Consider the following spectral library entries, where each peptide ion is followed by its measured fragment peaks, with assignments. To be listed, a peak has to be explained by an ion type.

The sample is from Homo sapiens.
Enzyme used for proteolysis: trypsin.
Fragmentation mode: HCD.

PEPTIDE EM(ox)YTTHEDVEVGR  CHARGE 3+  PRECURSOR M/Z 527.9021
[110.072,37] "imm. H"
[136.076,39] "imm. Y"
[158.093,8] "y1-NH3"
[175.120,16] "y1"
[211.120,9] "TH-CO internal"
[232.142,26] "y2"
[239.115,40] "TH internal"
[259.076,39] "b2-H2O"
[267.110,11] "HE internal"
[331.210,43] "y3"
[368.159,8] "THE internal"
[382.138,10] "HED internal"
[442.244,8] "y4-H2O"
[460.254,62] "y4"
[470.730,100] "y8²⁺"
[512.250,14] "y9-H2O²⁺"
[521.255,53] "y9²⁺"
[559.324,47] "y5"
[562.771,13] "y10-H2O²⁺"
[571.779,48] "y10²⁺"
[644.303,15] "y11-H2O²⁺"
[653.313,68] "y11²⁺"
[674.351,69] "y6"
[785.386,12] "y7-H2O"
[803.393,89] "y7"
[940.449,22] "y8"
[1005.361,9] "b8-H2O"
[1041.495,16] "y9"
[1142.555,10] "y10"
Probability correct: 0.99

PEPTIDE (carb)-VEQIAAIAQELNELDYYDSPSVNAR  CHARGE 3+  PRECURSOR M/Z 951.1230
[200.101,9] "AQ internal"
[229.114,9] "LD internal"
[240.095,17] "EQ-H2O internal"
[244.090,11] "NE internal"
[246.152,10] "y2"
[256.162,8] "IAA internal"
[258.105,45] "EQ internal"
[272.121,31] "b2"
[313.182,7] "QIA internal"
[329.141,10] "AQE internal"
[353.178,5] "EQI-H2O internal"
[357.172,32] "ELN internal"
[360.194,23] "y3"
[371.187,10] "EQI internal"
[400.178,67] "b3"
[442.224,11] "EQIA internal"
[472.200,6] "NELD internal"
[496.238,7] "b4-NH3"
[513.261,85] "b4"
[546.293,7] "y5"
[584.297,74] "b5"
[643.344,82] "y6"
[655.334,54] "b6"
[730.375,100] "y7"
[768.416,20] "b7"
[845.400,85] "y8"
[945.437,6] "precursor-NH3³⁺"
[990.453,7] "y9-H2O"
[1008.463,73] "y9"
[1096.552,8] "b10"
[1171.522,45] "y10"
[1286.548,69] "y11"
[1399.633,28] "y12"
[1528.673,13] "y13"
[1642.716,26] "y14"
[1755.794,12] "y15"
[1884.841,8] "y16"
Probability correct: 0.99

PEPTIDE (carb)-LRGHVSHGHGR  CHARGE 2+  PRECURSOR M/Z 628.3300
[110.072,12] "imm. H"
[112.087,4] "imm. R-NH3"
[129.103,4] "a1"
[175.119,18] "y1"
[195.088,4] "GH internal"
[215.114,2] "y2-NH3"
[232.140,4] "y2"
[313.198,15] "b2"
[426.222,3] "y4"
[472.236,2] "y9²⁺"
[512.759,2] "b9²⁺"
[541.268,3] "b10²⁺"
[550.285,3] "y10²⁺"
[563.279,4] "y5"
[619.326,15] "precursor-H2O²⁺"
[619.818,100] "precursor-NH3²⁺"
[650.313,11] "y6"
[749.383,4] "y7"
[830.446,3] "b7"
[886.435,4] "y8"
[887.452,8] "b8"
[943.460,19] "y9"
[1081.534,3] "b10"
[1082.530,4] "y10-NH3"
[1099.558,3] "y10"
Probability correct: 0.99

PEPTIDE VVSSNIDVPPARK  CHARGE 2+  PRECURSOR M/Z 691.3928
[129.102,1] "y1-H2O"
[147.112,1] "y1"
[171.149,28] "a2"
[199.144,16] "b2"
[271.102,2] "SSN-H2O internal"
[286.177,4] "b3"
[289.113,6] "SSN internal"
[303.209,2] "y2"
[315.166,2] "SNI internal"
[343.160,2] "NID internal"
[402.195,4] "SSNI internal"
[442.227,2] "NIDV internal"
[469.236,3] "b5-H2O"
[471.300,9] "y4"
[548.805,4] "y10²⁺"
[551.332,3] "y5-NH3"
[568.356,100] "y5"
[583.311,3] "b6-NH3"
[592.326,20] "y11²⁺"
[600.327,3] "b6"
[641.850,6] "y12²⁺"
[667.423,42] "y6"
[682.879,3] "precursor-NH3²⁺"
[697.342,3] "b7-H2O"
[715.365,14] "b7"
[782.451,45] "y7"
[797.405,2] "b8-NH3"
[814.415,3] "b8"
[895.539,11] "y8"
[1009.578,11] "y9"
[1096.603,9] "y10"
[1166.608,3] "y11-NH3"
[1183.644,39] "y11"
Probability correct: 0.99